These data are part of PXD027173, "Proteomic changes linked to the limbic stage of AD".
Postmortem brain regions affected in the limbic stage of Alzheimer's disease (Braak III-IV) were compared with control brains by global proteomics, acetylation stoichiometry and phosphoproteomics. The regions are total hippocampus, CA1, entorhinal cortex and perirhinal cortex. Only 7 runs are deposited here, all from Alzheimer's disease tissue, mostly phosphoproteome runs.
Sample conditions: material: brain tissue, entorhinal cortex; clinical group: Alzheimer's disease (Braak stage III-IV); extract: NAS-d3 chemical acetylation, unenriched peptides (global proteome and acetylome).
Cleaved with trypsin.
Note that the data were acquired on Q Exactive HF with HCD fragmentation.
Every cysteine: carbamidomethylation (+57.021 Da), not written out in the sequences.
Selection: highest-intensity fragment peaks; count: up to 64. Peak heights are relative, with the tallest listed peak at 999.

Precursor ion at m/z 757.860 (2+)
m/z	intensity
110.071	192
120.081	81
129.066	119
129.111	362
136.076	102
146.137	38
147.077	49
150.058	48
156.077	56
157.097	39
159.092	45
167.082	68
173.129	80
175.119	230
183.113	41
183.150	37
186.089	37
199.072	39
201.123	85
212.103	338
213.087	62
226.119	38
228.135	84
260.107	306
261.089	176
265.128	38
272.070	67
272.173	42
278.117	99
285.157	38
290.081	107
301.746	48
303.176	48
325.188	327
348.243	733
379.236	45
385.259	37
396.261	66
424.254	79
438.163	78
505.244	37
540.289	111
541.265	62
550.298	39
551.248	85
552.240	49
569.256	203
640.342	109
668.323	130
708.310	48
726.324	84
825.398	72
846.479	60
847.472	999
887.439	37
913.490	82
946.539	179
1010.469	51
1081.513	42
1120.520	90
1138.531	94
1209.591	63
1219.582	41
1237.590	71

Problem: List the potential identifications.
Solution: ECISVHVGQAGVQM
Assignment confidence: 99%

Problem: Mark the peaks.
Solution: 110.071 -> imm. H; 150.058 -> y1; 260.107 -> y2-H2O; 261.089 -> y2-NH3; 272.070 -> b2-H2O; 278.117 -> y2; 290.081 -> b2; 505.244 -> y5; 708.310 -> b6-H2O; 726.324 -> b6; 825.398 -> b7; 1010.469 -> b9; 1081.513 -> b10; 1120.520 -> b11-H2O; 1138.531 -> b11; 1219.582 -> b12-H2O; 1237.590 -> b12

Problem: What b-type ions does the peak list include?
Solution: b2, b6, b7, b9, b10, b11 and b12.

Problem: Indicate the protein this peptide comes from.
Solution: Tubulin alpha-4A chain (TUBA4A, P68366), residues 3 to 16.

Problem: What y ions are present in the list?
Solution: y1, y2 and y5.

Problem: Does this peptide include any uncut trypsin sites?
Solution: None.